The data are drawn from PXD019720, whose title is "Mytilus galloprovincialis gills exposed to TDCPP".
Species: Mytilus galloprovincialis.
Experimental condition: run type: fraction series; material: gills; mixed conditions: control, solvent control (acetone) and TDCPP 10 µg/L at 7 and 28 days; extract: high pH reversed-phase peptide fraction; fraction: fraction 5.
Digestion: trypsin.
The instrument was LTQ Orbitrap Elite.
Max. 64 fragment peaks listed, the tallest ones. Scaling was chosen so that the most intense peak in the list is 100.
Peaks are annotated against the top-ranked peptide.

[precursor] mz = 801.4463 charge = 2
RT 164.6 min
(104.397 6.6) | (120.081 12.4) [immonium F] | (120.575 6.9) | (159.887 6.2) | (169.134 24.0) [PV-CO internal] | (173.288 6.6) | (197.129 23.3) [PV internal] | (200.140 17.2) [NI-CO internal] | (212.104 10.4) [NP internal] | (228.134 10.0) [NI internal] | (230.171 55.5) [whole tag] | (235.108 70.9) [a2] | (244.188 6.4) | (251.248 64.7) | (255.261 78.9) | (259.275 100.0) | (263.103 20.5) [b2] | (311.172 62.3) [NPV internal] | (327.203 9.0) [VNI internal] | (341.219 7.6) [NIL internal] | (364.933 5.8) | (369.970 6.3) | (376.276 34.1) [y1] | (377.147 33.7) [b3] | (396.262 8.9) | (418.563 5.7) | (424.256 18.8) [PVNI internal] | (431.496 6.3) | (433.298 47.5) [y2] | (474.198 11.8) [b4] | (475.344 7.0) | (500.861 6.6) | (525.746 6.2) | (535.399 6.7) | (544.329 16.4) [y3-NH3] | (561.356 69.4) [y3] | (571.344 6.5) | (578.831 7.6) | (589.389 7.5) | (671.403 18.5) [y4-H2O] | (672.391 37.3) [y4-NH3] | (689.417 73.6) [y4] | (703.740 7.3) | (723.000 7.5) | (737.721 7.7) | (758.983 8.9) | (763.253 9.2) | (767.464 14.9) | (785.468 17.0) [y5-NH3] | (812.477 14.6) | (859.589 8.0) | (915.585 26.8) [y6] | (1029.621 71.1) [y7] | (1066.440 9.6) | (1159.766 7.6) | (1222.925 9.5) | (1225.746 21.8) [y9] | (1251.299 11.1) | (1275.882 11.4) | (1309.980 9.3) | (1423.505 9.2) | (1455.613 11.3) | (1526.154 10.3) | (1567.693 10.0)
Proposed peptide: DFNPVNILQQGK[TMT6plex]
P(correct): 0.99
Formula: C69[13C]4H117N18[15N]O21 | Mass error: +0.3 ppm | Bonds covered: 9 of 11 | Order taken from the database: D1-F2